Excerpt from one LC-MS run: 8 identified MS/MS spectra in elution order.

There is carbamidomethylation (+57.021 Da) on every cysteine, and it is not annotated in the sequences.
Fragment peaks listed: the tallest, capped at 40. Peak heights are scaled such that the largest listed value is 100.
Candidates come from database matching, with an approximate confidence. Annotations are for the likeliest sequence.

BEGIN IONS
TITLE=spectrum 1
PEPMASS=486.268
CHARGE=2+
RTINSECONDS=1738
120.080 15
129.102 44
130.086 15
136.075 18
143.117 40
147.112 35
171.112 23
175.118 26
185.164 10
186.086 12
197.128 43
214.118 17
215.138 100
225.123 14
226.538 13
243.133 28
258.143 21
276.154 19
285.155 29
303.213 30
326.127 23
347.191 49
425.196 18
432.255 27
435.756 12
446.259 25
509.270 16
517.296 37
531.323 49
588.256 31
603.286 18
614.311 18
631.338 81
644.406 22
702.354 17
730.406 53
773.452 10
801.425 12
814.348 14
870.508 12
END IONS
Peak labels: 147.112 -> y1, 603.286 -> y5, 702.354 -> y6, 801.425 -> y7, 171.112 -> b2, 129.102 -> y1-H2O, 130.086 -> y1-NH3, 143.117 -> a2, 120.080 -> immonium F
Putative IDs: {"GIVVGHDFK": "confident, 99%"}
Likely interfering peptide: MGHVYPEIVEKR/3 at m/z 486.59, with 175.118 -> y1, 303.213 -> y2, 326.127 -> b3, 425.196 -> b4, 432.255 -> y3, 531.323 -> y4, 588.256 -> b5, 644.406 -> y5, 773.452 -> y6, 814.348 -> b7

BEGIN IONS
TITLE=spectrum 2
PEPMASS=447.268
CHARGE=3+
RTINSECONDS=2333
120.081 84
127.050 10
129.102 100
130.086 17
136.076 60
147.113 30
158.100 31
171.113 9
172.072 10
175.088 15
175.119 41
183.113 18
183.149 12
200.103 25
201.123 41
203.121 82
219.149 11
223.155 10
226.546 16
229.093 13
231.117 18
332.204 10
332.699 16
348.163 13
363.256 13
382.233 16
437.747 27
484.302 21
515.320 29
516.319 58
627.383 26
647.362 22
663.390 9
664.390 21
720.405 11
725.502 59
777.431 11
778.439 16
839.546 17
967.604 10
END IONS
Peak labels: 175.119 -> y1, 725.502 -> y6, 363.256 -> y6++, 839.546 -> y7, 967.604 -> y9, 484.302 -> y9++, 231.117 -> b2, 203.121 -> a2, 200.103 -> AAG internal
Putative IDs: {"MVAAGANPILVKR": "fairly confident, 90%"}

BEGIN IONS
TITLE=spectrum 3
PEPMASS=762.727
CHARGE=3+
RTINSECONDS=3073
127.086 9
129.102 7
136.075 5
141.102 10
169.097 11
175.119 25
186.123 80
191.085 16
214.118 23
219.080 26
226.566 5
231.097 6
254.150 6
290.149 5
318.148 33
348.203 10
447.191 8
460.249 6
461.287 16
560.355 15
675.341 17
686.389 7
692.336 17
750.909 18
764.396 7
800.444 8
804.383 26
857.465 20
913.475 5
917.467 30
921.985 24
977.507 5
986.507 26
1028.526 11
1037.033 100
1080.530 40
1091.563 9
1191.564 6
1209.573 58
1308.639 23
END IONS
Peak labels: 175.119 -> y1, 686.389 -> y11++, 750.909 -> y12++, 800.444 -> y13++, 857.465 -> y14++, 921.985 -> y15++, 986.507 -> y16++, 1037.033 -> y17++, 214.118 -> b2, 913.475 -> y15-NH3++, 977.507 -> y16-H2O++, 1028.526 -> y17-NH3++, 186.123 -> a2, 231.097 -> TE internal
Putative IDs: {"NVTEENVEEINSLREQVKR": "fairly confident, 90%"}

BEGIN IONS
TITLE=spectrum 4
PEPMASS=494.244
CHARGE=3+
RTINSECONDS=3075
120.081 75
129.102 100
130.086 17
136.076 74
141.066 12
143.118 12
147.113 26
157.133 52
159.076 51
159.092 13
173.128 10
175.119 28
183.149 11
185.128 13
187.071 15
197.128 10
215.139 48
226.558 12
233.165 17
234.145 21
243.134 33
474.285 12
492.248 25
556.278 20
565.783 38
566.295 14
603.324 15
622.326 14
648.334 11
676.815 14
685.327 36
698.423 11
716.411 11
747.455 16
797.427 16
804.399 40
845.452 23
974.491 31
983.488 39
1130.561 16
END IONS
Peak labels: 147.113 -> y1, 234.145 -> y2, 566.295 -> y9++, 187.071 -> b2, 129.102 -> y1-H2O, 130.086 -> y1-NH3, 159.076 -> a2, 136.076 -> immonium Y, 159.092 -> immonium W
Putative IDs: {"DAYNLDRNWVSK": "fairly confident, 90%"}

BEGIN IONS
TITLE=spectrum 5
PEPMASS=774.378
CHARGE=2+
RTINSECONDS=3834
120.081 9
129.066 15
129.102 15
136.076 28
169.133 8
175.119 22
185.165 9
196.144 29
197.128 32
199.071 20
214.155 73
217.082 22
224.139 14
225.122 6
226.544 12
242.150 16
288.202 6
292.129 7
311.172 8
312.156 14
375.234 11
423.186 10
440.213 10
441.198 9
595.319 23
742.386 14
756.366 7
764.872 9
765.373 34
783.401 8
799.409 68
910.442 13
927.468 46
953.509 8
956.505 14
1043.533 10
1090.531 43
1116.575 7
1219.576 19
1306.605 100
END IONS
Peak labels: 175.119 -> y1, 288.202 -> y2, 375.234 -> y3, 595.319 -> y5, 742.386 -> y6, 799.409 -> y7, 927.468 -> y8, 1090.531 -> y9, 1219.576 -> y10, 1306.605 -> y11, 242.150 -> b2, 910.442 -> y8-NH3, 224.139 -> b2-H2O, 225.122 -> b2-NH3, 311.172 -> b3-H2O, 312.156 -> b3-NH3, 440.213 -> b4-H2O, 441.198 -> b4-NH3, 214.155 -> a2, 765.373 -> p-H2O++, 199.071 -> SE-H2O internal, 217.082 -> SE internal, 292.129 -> YQ internal, 120.081 -> immonium F, 136.076 -> immonium Y
Putative IDs: {"QISEYQGFGYSIR": "confident, 99%"}

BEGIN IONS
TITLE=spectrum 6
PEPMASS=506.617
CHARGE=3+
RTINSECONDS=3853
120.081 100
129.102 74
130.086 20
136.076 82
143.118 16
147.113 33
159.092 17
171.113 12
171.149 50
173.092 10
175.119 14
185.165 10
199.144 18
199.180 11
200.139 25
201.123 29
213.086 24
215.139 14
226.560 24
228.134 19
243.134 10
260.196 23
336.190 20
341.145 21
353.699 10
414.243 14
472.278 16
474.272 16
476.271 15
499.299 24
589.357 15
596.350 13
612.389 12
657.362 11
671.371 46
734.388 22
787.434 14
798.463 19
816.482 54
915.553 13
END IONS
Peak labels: 147.113 -> y1, 671.371 -> y6, 336.190 -> y6++, 474.272 -> b4, 734.388 -> b6, 129.102 -> y1-H2O, 130.086 -> y1-NH3, 200.139 -> y2-H2O, 201.123 -> y2-NH3, 171.113 -> a2, 341.145 -> PEN internal, 120.081 -> immonium F, 136.076 -> immonium Y
Putative IDs: {"TPKFPYLPENIAK": "fairly confident, 90%"}

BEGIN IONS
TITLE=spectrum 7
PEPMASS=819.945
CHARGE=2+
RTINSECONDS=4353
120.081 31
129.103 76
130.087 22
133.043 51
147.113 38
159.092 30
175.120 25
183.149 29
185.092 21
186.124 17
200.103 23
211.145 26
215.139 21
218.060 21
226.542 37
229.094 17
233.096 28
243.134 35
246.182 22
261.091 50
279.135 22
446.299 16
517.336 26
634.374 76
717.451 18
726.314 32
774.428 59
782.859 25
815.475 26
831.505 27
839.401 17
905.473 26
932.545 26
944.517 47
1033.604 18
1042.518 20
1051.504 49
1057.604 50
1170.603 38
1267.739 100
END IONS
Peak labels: 175.120 -> y1, 774.428 -> y8, 905.473 -> y9, 1042.518 -> y10, 1170.603 -> y12, 243.134 -> b2, 944.517 -> b9-H2O, 1057.604 -> b10-H2O, 215.139 -> a2, 120.081 -> immonium F
Putative IDs: {"ELIIGAHMPIGGGFAR": "fairly confident, 90%"}

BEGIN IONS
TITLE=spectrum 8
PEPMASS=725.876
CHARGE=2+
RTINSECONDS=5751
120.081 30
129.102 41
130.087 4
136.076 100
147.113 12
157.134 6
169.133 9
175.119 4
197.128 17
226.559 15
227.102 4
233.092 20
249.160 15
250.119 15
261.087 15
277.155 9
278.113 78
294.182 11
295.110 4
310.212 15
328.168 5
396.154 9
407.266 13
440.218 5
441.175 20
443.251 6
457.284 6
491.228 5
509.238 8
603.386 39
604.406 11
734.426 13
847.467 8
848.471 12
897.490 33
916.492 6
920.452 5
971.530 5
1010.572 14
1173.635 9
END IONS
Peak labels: 147.113 -> y1, 294.182 -> y2, 407.266 -> y3, 603.386 -> y5, 734.426 -> y6, 897.490 -> y7, 1010.572 -> y8, 1173.635 -> y9, 278.113 -> b2, 441.175 -> b3, 129.102 -> y1-H2O, 130.087 -> y1-NH3, 277.155 -> y2-NH3, 261.087 -> b2-NH3, 250.119 -> a2, 169.133 -> PV-CO internal, 197.128 -> PV internal, 295.110 -> YM internal, 310.212 -> PVL internal, 328.168 -> MPV internal, 440.218 -> YIY internal, 457.284 -> PVLF internal, 491.228 -> YMPV internal, 120.081 -> immonium F, 136.076 -> immonium Y
Putative IDs: {"YNYIYMPVLFK": "confident, 99%"}

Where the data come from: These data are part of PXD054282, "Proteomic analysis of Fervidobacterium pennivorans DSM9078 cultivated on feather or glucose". The sample derives from Fervidobacterium pennivorans DSM 9078. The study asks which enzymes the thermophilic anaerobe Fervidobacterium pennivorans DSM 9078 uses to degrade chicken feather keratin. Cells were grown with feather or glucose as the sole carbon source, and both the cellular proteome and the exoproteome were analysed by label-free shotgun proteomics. Digestion protease: trypsin. The spectra were recorded on Orbitrap Exploris 480.